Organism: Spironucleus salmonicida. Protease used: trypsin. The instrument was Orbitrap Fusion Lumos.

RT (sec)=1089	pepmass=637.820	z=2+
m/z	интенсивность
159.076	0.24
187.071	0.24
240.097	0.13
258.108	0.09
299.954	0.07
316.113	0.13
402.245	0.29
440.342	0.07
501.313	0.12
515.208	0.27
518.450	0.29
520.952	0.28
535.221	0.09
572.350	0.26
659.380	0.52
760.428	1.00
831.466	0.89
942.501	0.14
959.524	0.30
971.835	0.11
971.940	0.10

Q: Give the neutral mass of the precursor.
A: The m/z less the proton mass (1.00728), all multiplied by 2, is 1273.625 Da.

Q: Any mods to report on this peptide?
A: No reportable modification.

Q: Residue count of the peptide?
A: Residue count: 13.

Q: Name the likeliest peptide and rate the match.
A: DAEQATSAVGAVR
ID confidence: high, 99%

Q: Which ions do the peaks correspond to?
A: 159.076 [a2]; 187.071 [b2]; 240.097 [EQ-H2O internal]; 258.108 [EQ internal]; 316.113 [b3]; 402.245 [y4]; 501.313 [y5]; 515.208 [b5]; 572.350 [y6]; 659.380 [y7]; 760.428 [y8]; 831.466 [y9]; 942.501 [y10-NH3]; 959.524 [y10]